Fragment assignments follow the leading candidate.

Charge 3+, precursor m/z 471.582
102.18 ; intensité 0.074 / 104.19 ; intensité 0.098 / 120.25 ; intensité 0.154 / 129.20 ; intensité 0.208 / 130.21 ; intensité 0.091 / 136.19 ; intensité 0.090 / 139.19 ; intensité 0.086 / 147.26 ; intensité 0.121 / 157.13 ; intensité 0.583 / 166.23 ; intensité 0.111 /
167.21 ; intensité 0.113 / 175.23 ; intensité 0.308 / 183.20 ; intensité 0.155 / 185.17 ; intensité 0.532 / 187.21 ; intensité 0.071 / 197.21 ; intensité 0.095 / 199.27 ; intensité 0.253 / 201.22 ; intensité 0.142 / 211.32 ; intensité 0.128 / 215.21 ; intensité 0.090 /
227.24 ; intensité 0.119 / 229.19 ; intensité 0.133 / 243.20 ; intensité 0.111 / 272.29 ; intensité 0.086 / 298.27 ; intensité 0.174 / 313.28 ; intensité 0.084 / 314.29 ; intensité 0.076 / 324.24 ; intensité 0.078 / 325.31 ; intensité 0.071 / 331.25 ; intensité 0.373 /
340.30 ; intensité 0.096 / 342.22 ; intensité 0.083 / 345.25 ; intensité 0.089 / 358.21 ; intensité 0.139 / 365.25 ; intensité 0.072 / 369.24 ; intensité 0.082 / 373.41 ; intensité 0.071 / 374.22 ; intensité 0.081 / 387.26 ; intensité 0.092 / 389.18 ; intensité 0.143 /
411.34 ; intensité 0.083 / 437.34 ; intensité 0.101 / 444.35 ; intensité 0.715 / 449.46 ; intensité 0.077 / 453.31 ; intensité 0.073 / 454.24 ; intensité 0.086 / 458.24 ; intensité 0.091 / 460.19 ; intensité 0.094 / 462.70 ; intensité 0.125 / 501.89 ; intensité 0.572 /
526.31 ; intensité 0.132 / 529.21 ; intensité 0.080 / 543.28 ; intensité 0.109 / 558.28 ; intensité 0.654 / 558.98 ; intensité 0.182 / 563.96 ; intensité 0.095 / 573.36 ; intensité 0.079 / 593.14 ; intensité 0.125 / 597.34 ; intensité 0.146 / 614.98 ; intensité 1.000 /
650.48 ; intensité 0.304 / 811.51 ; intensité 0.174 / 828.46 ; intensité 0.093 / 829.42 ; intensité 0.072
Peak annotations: 175.23 [y1 +R], 331.25 [y2 +R], 166.23 [y2^2+], 543.28 [y4 +PD], 272.29 [y4^2+], 444.35 [y7^2+ +C[Carbamidomethyl]LA], 501.89 [y8^2+ +D], 558.28 [y9^2+ +I], 614.98 [y10^2+ +L], 650.48 [y11^2+ +A], 185.17 [b2 +[Acetyl]-AA], 298.27 [b3 +L], 411.34 [b4 +I], 526.31 [b5 +D], 313.28 [y2-H2O], 597.34 [y5-NH3], 157.13 [a2 or y1-H2O]
Likeliest peptide: [Acetyl]-AALIDC[Carbamidomethyl]LAPDRR, probability 0.85 / something else, probability 0.15
PTMs: acetylation on the N-terminus and carbamidomethylation on C6; Matched intensity: 54%; Cleavages seen: 8 of 11; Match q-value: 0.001; Neutral mass: 1411.724 Da

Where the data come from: Material from Salmonella phage SPN3US was analysed. Experimental condition: material: cells; medium: M9CA medium with glucose. For digestion, trypsin was used. Instrument used: Orbitrap Fusion Lumos. MS2 resolution: low (0.5 m/z tolerance).